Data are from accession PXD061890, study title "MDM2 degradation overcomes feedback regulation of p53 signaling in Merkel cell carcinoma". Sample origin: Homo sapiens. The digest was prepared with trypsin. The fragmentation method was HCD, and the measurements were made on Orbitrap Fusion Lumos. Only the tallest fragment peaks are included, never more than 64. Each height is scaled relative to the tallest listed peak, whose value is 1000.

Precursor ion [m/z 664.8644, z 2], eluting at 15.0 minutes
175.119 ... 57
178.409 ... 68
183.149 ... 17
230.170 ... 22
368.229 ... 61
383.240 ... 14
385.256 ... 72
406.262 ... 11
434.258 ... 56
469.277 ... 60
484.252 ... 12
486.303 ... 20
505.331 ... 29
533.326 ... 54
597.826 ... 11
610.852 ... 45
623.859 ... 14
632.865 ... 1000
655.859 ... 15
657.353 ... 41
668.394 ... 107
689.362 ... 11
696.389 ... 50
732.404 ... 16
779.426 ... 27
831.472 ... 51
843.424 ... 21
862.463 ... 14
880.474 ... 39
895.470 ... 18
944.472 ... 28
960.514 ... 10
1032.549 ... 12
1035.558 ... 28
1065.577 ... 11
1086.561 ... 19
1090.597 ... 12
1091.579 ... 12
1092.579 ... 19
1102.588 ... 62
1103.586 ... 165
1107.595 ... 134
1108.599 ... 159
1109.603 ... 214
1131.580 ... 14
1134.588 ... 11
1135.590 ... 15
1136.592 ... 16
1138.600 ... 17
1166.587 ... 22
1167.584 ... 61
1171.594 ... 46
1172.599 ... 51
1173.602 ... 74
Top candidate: (tmtpro)-EVYM(ox)TPLR 99%
Formula: C53[13C]7H98N12[15N]2O17S; Intensity explained: 56%; Cleavages seen: 6 of 7; Taxon: Homo sapiens; Order not fixed by the main ion series: P6-L7
Fragment matches: 632.865 [precursor-CH4SO++], 668.394 [a3], 385.256 [y3], 368.229 [y3-NH3], 469.277 [y4-NH3], 175.119 [y1], 434.258 [b1], 533.326 [b2], 831.472 [y7-CH4SO], 696.389 [b3], 880.474 [b5-CH4SO], 505.331 [a2], 944.472 [b5], 779.426 [b4-CH4SO], 843.424 [b4], 486.303 [y4], 895.470 [y7], 732.404 [y6-CH4SO], 1136.592 [b7-H2O], 655.859 [precursor-H2O++], 406.262 [a1]